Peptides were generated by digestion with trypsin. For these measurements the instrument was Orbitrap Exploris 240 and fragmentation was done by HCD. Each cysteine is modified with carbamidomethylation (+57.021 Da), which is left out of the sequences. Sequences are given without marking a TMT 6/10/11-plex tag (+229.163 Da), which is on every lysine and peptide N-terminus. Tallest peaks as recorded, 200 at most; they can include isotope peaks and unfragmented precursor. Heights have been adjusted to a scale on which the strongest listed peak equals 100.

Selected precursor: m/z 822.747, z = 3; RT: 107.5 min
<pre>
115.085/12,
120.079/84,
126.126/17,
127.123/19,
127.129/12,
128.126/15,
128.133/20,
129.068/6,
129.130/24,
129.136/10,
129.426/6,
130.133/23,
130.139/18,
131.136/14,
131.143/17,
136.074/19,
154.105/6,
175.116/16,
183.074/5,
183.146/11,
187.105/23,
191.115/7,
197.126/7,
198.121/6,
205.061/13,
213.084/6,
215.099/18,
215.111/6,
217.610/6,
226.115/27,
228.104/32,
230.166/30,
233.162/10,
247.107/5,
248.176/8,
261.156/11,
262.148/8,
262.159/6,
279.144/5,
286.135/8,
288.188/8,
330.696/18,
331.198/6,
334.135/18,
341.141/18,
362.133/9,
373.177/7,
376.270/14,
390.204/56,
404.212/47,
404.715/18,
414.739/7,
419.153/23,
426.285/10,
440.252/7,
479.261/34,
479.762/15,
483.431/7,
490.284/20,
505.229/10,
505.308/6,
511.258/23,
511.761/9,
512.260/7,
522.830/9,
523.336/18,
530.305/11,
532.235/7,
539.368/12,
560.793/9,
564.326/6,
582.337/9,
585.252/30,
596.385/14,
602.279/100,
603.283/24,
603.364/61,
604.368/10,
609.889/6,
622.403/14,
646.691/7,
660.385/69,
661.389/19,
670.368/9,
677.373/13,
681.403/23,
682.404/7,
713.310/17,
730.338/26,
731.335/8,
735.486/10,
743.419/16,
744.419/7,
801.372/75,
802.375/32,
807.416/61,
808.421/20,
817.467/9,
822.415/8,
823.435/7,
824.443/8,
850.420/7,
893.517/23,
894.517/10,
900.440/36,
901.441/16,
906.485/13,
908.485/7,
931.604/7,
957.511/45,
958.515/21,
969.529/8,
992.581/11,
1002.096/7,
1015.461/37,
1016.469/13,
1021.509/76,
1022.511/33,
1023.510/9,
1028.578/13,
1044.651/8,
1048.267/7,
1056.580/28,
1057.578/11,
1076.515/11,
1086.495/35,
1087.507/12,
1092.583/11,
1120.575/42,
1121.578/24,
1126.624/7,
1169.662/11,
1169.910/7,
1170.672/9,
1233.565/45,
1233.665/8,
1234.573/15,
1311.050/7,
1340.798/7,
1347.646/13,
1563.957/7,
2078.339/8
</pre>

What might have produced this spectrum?
M[Oxidation]LIGM[Oxidation]VDVIFADVAQPDQSR - 99%

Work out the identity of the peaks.
ion	m/z
imm. F	120.079
reporter ion	126.126
reporter ion	127.123
reporter ion	127.129
reporter ion	128.126
reporter ion	128.133
reporter ion	129.130
reporter ion	129.136
reporter ion	130.133
reporter ion	130.139
reporter ion	131.136
reporter ion	131.143
y1	175.116
internal-VD-CO	187.105
internal-QP-CO	198.121
internal-GM[Oxidation]	205.061
internal-PD	213.084
internal-VD	215.099
internal-QP	226.115
cleaved tag	230.166
internal-IF-CO	233.162
internal-M[Oxidation]V	247.107
internal-IF	261.156
y2	262.148
internal-ADV	286.135
internal-FAD	334.135
internal-QPD	341.141
internal-M[Oxidation]VD	362.133
y3-NH3	373.177
y3	390.204
internal-GM[Oxidation]VD	419.153
b2-CH4SO	426.285
b2	490.284
y4	505.229
b3-CH4SO	539.368
y5-NH3	585.252
b4-CH4SO	596.385
y5	602.279
y5 isotope	603.283
b3	603.364
b3 isotope	604.368
b4	660.385
b4 isotope	661.389
y6-NH3	713.310
y6	730.338
y6 isotope	731.335
b5-CH4SO	743.419
b5-CH4SO isotope	744.419
y7	801.372
y7 isotope	802.375
b5	807.416
b5 isotope	808.421
y8	900.440
y8 isotope	901.441
b6	906.485
b7-CH4SO	957.511
b7-CH4SO isotope	958.515
y9	1015.461
y9 isotope	1016.469
b7	1021.509
b7 isotope	1022.511
b7 2nd isotope	1023.510
b8-CH4SO	1056.580
b8-CH4SO isotope	1057.578
y10	1086.495
y10 isotope	1087.507
a8	1092.583
b8	1120.575
b8 isotope	1121.578
b9-CH4SO	1169.662
b9-CH4SO isotope	1170.672
y11	1233.565
b9	1233.665
y11 isotope	1234.573